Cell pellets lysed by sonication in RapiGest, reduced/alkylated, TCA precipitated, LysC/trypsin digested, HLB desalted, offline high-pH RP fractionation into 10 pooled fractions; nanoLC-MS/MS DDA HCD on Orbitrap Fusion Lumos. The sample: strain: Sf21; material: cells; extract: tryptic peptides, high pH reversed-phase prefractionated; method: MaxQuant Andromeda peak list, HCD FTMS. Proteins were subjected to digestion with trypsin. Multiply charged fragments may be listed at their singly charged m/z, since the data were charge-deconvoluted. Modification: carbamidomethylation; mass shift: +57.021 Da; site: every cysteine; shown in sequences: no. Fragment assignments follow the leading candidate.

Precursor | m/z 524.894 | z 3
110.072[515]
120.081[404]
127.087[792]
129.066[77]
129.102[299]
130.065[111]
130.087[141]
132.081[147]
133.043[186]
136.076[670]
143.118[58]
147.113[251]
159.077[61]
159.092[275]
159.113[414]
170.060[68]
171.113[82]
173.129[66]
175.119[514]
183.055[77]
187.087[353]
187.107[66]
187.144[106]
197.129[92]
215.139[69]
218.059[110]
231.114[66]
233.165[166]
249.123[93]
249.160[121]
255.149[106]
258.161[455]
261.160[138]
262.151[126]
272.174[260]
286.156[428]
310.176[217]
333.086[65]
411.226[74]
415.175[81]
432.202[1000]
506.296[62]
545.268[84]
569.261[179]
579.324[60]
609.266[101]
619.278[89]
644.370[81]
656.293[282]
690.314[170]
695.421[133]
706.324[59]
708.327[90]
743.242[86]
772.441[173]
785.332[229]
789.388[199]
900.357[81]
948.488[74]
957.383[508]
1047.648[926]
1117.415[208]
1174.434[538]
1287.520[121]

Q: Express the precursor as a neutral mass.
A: From (m/z − 1.00728) × 3 we get 1571.660 Da.

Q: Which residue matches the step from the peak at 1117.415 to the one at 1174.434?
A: Difference 57.019, in line with glycine (G) (residue mass 57.021).

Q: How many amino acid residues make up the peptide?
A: Peptide length = 13 residues.

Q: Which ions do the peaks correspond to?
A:
- 175.119: y1+
- 432.202: y3+
- 569.261: y4+
- 656.293: y5+
- 785.332: y6+
- 900.357: y7+
- 957.383: y8+
- 1117.415: y9+
- 1174.434: y10+
- 1287.520: y11+
- 286.156: b2+
- 415.175: y3-NH3+
- 258.161: a2+
- 333.086: CGD internal
- 110.072: H immonium
- 133.043: C(cam) immonium
- 159.092: W immonium

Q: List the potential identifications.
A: VWLGCGDESHPCR, confident, 98%

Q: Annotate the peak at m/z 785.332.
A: mz=785.332; ion=y6+; description=the last 6 residues (ESHPCR), charge 1+